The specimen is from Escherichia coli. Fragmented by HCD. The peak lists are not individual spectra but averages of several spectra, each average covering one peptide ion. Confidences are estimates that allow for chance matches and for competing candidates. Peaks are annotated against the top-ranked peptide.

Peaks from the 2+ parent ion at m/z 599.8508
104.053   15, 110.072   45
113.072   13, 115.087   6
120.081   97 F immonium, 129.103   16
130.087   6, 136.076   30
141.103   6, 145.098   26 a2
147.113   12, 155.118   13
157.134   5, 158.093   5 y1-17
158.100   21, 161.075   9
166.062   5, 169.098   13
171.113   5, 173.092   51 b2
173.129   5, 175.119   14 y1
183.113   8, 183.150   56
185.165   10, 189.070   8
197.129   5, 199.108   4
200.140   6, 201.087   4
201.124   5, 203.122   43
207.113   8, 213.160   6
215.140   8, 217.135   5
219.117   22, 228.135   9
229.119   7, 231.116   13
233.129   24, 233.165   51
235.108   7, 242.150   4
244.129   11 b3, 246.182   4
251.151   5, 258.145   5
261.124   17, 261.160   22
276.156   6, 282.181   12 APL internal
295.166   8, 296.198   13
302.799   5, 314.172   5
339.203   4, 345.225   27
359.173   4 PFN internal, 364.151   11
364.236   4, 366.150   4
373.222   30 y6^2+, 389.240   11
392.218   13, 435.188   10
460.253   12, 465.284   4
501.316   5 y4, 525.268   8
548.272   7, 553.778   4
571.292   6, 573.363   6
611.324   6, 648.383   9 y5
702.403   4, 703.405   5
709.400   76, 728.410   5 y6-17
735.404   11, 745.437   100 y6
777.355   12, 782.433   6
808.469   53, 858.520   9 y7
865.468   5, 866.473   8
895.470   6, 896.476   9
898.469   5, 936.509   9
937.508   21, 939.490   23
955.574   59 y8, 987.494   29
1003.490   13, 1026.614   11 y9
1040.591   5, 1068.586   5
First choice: TAAPLPFNLVR (0.99)
Molecular formula: C56H91N15O14 | Matched intensity: 29% | Stretches of unproven order: T1-A2, N8-V10